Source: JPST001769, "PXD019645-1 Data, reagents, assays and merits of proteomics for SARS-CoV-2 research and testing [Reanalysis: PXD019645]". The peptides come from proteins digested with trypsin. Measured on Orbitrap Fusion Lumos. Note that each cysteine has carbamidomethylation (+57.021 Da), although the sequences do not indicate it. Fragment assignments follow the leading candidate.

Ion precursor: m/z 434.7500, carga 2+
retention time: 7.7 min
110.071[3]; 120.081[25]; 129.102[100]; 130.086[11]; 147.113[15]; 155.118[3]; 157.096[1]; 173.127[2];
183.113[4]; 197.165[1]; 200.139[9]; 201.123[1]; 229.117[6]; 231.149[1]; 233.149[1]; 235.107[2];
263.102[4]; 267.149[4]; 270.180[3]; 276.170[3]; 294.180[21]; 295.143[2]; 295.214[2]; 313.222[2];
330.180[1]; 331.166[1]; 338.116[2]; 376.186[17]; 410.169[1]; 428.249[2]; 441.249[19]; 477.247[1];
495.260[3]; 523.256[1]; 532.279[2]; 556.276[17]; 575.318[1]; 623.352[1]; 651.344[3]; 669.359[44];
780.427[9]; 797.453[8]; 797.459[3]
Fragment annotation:
147.11 y1
294.18 y2
441.25 y3
556.28 y4
669.36 y5
797.45 y6
200.14 b2
313.22 b3
428.25 b4
575.32 b5
129.10 y1-H2O
130.09 y1-NH3
276.17 y2-H2O
651.34 y5-H2O
780.43 y6-NH3
183.11 b2-NH3
295.21 b3-H2O
201.12 int(LD-CO)
229.12 int(LD)
235.11 int(DF-CO)
263.10 int(DF)
267.15 int(FF-CO)
295.14 int(FF)
376.19 int(LDF)
410.17 int(DFF)
523.26 int(LDFF)
120.08 immonium F
Top hit: AKLDFFK
P(correct): 0.99
Other candidates: none close
Mods: none | Elemental formula: C43H65N9O10 | Share of listed intensity explained: 92% | Bonds covered: 6 of 6 | Neutral mass: 867.485 Da | Residues the ladder does not order: none